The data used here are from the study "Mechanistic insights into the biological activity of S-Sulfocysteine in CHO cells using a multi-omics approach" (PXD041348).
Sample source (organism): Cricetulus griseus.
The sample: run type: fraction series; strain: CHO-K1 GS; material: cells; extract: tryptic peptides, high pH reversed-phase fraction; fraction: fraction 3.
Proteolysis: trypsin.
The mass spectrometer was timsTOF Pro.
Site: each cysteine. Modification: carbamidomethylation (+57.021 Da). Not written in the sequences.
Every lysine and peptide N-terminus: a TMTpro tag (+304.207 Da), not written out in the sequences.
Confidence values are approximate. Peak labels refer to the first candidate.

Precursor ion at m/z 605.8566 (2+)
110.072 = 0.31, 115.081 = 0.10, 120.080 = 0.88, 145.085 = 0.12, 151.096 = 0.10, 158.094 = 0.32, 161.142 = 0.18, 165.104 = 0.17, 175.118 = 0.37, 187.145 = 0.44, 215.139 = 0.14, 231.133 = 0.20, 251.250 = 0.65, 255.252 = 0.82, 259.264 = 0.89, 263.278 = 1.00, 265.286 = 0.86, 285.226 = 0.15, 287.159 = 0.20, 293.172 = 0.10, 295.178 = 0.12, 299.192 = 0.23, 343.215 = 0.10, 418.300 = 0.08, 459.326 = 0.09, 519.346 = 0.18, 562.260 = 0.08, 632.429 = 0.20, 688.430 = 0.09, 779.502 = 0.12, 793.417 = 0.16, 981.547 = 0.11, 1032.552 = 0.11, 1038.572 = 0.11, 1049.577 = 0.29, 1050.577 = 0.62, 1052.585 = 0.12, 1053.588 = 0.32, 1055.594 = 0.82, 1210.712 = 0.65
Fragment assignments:
immonium F	120.080
y1-NH3	158.094
y1	175.118
b1	418.300
b2	519.346
y4-NH3	562.260
b3	632.429
b4	779.502
y6	793.417
precursor	1210.712
Matches:
#1 ITIFQER, leaning
Measured neutral mass: 1209.699 Da